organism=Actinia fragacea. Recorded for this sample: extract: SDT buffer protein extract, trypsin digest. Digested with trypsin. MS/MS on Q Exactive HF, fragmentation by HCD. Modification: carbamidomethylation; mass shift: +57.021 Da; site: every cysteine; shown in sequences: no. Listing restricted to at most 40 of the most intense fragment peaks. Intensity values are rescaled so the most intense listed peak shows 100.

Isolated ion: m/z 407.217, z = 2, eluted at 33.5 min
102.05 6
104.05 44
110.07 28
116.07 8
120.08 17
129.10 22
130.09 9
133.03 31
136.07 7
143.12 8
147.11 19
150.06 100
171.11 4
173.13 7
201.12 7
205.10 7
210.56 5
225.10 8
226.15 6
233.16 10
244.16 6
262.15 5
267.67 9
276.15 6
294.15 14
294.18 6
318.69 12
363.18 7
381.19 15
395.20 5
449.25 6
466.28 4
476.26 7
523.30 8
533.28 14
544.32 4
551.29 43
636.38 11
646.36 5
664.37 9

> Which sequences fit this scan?
GVHSIGLM
ID confidence: very likely
Close rivals: none

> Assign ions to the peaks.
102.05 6 [none]
104.05 44 [imm(M)]
110.07 28 [imm(H)]
116.07 8 [none]
120.08 17 [none]
129.10 22 [a2]
130.09 9 [none]
133.03 31 [none]
136.07 7 [none]
143.12 8 [int. IG-CO]
147.11 19 [none]
150.06 100 [y1]
171.11 4 [int. IG]
173.13 7 [int. SI-CO]
201.12 7 [int. SI]
205.10 7 [none]
210.56 5 [none]
225.10 8 [int. HS]
226.15 6 [none]
233.16 10 [none]
244.16 6 [none]
262.15 5 [none]
267.67 9 [none]
276.15 6 [b6++]
294.15 14 [b3]
294.18 6 [none]
318.69 12 [none]
363.18 7 [b4-H2O]
381.19 15 [b4]
395.20 5 [int. HSIG]
449.25 6 [none]
466.28 4 [none]
476.26 7 [b5-H2O]
523.30 8 [a6]
533.28 14 [b6-H2O]
544.32 4 [none]
551.29 43 [b6]
636.38 11 [a7]
646.36 5 [b7-H2O]
664.37 9 [b7]